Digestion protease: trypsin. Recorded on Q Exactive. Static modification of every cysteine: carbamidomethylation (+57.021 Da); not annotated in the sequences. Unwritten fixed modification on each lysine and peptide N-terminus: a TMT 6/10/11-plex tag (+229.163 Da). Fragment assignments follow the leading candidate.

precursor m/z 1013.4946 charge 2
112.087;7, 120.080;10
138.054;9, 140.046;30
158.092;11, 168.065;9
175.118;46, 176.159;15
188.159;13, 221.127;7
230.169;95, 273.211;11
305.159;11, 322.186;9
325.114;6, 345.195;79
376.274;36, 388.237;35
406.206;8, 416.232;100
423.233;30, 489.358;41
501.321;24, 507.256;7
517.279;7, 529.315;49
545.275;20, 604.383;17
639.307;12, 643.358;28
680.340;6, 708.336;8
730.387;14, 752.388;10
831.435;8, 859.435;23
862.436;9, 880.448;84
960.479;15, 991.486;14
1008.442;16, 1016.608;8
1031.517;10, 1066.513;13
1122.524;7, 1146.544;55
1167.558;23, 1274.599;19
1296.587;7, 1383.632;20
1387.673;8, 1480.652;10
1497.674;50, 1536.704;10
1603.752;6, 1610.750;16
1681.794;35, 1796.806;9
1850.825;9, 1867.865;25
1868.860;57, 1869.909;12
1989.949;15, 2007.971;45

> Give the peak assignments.
| m/z | ion |
|---|---|
| 175.118 | y1 |
| 322.186 | y2 |
| 423.233 | y3 |
| 639.307 | y5 |
| 752.388 | y6 |
| 880.448 | y7 |
| 1066.513 | y9 |
| 1167.558 | y10 |
| 1383.632 | y12 |
| 1497.674 | y13 |
| 1610.750 | y14 |
| 1681.794 | y15 |
| 345.195 | b1 |
| 416.232 | b2 |
| 529.315 | b3 |
| 643.358 | b4 |
| 730.387 | b5 |
| 859.435 | b6 |
| 960.479 | b7 |
| 1031.517 | b8 |
| 1146.544 | b9 |
| 1274.599 | b10 |
| 1387.673 | b11 |
| 1603.752 | b13 |
| 158.092 | y1-17 |
| 305.159 | y2-17 |
| 406.206 | y3-17 |
| 862.436 | y7-18 |
| 1480.652 | y13-17 |
| 388.237 | a2 |
| 501.321 | a3 |
| 831.435 | a6 |
| 112.087 | immonium R-17 |
| 120.080 | immonium F |
| 230.169 | tag ion |

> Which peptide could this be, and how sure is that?
N(deam)AINSETADQLSETFR
Confidence in the match: 0.99

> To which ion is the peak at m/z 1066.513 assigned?
What appears at m/z 1066.513 is y9, namely the last 9 residues (ADQLSETFR), charge 1+.